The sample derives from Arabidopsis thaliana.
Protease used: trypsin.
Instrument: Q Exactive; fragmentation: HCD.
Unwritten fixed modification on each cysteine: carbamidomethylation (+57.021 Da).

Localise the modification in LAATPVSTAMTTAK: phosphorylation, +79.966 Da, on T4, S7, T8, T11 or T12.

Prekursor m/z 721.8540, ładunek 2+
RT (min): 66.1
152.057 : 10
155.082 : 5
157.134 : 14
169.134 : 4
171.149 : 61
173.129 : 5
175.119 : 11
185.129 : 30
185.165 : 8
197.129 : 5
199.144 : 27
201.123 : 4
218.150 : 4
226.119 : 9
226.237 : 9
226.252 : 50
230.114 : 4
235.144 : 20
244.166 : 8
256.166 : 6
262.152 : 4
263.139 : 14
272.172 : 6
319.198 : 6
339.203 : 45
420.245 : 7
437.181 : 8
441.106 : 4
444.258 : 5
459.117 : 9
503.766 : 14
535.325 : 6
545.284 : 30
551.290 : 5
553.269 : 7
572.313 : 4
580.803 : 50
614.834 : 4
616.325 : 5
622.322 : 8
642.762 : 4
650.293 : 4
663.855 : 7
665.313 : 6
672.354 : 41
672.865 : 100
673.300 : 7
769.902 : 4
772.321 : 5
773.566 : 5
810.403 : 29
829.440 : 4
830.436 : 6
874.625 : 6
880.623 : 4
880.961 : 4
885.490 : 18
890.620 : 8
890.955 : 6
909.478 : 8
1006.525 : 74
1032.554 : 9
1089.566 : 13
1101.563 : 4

T4, not S7, is consistent with y10 2+ at 503.766, y8 at 810.403 and y10 at 1006.525. With the modification on T4 there is a fit to y10 2+ at 503.766, y8 at 810.403 and y10 at 1006.525; with it on T8 there is not. ion(s): y10 2+ at 503.766, y8 at 810.403 and y10 at 1006.525 | fits: T4 | does not fit: T11. Modified at T4: LAAT[+79.9663]PVSTAMTTAK.

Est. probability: 0.99
Explained peaks:
218.15 → y2
319.20 → y3
420.25 → y4
551.29 → y5
622.32 → y6
810.40 → y8
909.48 → y9
1006.53 → y10
503.77 → y10 2+
665.31 → y13 2+
185.13 → b2
256.17 → b3
437.18 → b4
201.12 → y2-NH3
1089.57 → y11-H3PO4
545.28 → y11-H3PO4 2+
580.80 → y12-H3PO4 2+
616.33 → y13-H3PO4 2+
339.20 → b4-H3PO4
535.33 → b6-H3PO4
157.13 → a2
672.87 → prec-H3PO4 2+
169.13 → internal PV-CO
197.13 → internal PV